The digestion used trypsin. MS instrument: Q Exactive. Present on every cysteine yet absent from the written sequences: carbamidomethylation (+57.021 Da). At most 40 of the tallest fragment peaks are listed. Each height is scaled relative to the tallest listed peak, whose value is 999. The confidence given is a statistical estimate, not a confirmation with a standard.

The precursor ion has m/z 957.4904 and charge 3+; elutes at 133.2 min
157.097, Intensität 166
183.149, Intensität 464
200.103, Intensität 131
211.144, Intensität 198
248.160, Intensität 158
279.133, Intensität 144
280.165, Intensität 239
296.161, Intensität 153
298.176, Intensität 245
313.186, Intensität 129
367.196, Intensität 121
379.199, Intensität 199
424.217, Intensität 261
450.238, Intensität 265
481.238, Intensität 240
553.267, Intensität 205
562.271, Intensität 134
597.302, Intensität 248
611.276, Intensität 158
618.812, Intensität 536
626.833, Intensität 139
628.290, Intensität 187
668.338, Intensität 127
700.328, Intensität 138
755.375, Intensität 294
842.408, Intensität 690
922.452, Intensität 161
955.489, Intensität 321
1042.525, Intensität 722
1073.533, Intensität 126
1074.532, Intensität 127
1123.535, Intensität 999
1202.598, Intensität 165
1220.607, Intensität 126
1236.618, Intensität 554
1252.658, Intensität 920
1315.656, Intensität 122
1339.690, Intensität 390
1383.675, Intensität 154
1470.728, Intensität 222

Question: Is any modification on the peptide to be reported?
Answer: No, none.

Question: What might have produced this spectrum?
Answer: QLAQGKPSESNIFMSPISISSAFAMTK (confidence 99%)

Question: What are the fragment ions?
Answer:
internal PI-CO 183.149
internal AQ 200.103
internal PI 211.144
y2 248.160
internal SPI-H2O 280.165
b3-NH3 296.161
internal SPI 298.176
b3 313.186
y3 379.199
b4-NH3 424.217
y4 450.238
b5-NH3 481.238
b11-NH3++ 562.271
y5 597.302
b12-NH3++ 618.812
y12++ 626.833
internal PSESNI 628.290
y6 668.338
y7 755.375
y8 842.408
b9-NH3 922.452
y9 955.489
y10 1042.525
b11-NH3 1123.535
b23-NH3++ 1202.598
b12-NH3 1236.618
y12 1252.658
y13 1339.690
y14 1470.728